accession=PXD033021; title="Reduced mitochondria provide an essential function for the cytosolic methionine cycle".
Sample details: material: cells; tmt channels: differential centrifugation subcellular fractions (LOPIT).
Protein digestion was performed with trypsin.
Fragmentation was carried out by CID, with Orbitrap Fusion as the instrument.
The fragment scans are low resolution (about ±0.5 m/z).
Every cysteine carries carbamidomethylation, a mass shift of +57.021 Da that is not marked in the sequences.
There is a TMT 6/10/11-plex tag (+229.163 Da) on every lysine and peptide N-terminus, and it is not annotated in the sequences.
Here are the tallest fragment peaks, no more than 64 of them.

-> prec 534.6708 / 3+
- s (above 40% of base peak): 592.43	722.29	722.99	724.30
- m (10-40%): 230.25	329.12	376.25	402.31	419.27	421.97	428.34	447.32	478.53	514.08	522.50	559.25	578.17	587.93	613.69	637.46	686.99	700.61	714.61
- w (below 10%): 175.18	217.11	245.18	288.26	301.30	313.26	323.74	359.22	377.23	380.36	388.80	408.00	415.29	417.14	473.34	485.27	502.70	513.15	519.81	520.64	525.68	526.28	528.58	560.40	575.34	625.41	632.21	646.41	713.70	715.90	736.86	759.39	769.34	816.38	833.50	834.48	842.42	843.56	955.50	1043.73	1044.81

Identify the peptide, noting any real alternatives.
* VVMPLGKPFR: 99%

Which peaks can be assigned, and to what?
175.18 y1, 419.27 y3, 388.80 y4++, 833.50 y5, 1043.73 y7, 522.50 y7++, 587.93 y8++, 637.46 y9++, 428.34 b2, 559.25 b3, 592.43 b7++, 714.61 b9++, 402.31 y3-NH3, 376.25 b5-H2O++, 301.30 a1, 560.40 b3 isotope, 834.48 y5 isotope, 1044.81 y7 isotope

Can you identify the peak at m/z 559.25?
That peak, m/z 559.25, is b3: the first 3 residues (VVM), charge 1+.